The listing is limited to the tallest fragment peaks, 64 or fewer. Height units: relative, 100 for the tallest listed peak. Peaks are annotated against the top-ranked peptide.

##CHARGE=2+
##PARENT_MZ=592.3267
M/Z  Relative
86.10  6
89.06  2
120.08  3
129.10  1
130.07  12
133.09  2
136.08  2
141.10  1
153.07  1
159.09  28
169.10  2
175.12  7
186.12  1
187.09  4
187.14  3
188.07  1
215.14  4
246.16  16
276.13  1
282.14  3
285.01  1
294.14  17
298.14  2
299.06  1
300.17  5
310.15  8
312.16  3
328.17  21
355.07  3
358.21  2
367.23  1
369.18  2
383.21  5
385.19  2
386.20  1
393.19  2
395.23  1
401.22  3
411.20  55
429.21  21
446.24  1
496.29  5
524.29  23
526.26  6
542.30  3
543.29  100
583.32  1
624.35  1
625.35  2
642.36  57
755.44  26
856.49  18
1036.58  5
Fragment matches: 86.10 is L/I immonium, 141.10 is internal PA-CO, 159.09 is W immonium, 169.10 is internal PA, 175.12 is y(1), 187.14 is internal TL-CO, 215.14 is internal TL, 246.16 is y(2), 298.14 is internal PAE, 300.17 is a(2), 310.15 is b(2)-H2O, 328.17 is b(2), 369.18 is internal PAEA, 401.22 is a(3), 411.20 is b(3)-H2O, 429.21 is b(3), 446.24 is y(4), 524.29 is b(4)-H2O, 526.26 is y(5)-NH3, 542.30 is b(4), 543.29 is y(5), 583.32 is p-H2O 2+, 624.35 is y(6)-H2O, 642.36 is y(6), 755.44 is y(7), 856.49 is y(8)
Best match: (fo)-LWTLVPAEAR [0.90]
PTMs: formylation on the N-terminus
Chemical formula: C55H86N14O15
Calculated mass: 1182.6397 Da
Precursor mass error: -0.7 ppm
Bonds covered: 7 of 9
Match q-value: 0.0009
Protein: Large ribosomal subunit protein uL15 (SMACR_02651, A0A8S9A377)
Protein positions: 78-87

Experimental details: The sample was sourced from Sordaria macrospora. Conditions of this sample: material: mycelium; medium: biomalt maize medium (BMM), liquid; time: 3 days growth; extract: anti-TagRFP-T pulldown, in-gel tryptic digest. The proteins had been digested by trypsin. The spectra were recorded on Q Exactive HF. Fragment m/z values are singly charged equivalents where a charge could be assigned, and as recorded otherwise.